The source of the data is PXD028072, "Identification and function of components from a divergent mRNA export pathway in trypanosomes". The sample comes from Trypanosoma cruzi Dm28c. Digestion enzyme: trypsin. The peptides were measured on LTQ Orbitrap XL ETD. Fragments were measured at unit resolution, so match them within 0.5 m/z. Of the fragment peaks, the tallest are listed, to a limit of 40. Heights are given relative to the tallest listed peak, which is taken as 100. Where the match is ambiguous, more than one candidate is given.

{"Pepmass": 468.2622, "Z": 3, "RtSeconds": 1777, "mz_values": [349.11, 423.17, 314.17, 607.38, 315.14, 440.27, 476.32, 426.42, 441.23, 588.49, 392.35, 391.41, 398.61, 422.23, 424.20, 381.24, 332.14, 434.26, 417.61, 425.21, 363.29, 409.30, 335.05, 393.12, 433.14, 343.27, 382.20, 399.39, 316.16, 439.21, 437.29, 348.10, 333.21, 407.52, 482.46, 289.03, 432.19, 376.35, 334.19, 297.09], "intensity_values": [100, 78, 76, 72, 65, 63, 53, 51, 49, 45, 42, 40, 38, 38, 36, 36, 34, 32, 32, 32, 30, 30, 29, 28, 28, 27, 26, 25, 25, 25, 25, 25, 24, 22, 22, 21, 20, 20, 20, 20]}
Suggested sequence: VKIVNNQMIESK
How sure: 0.99
Lower-ranked matches: none in contention
Modified residues: none; Precursor mass error: -0.2 ppm; From protein: 60S ribosomal protein L7 (TCDM_01378, V5DR72); Position in protein: 161-172; Organism: Trypanosoma cruzi; Neutral mass: 1401.765 Da; Order not fixed by the main ion series: V1-K2, I3-V4, E10-K12
Identified fragments: 363.29 [y3], 476.32 [y4], 607.38 [y5], 482.46 [y8²⁺], 588.49 [y10²⁺], 440.27 [b4], 335.05 [b6²⁺]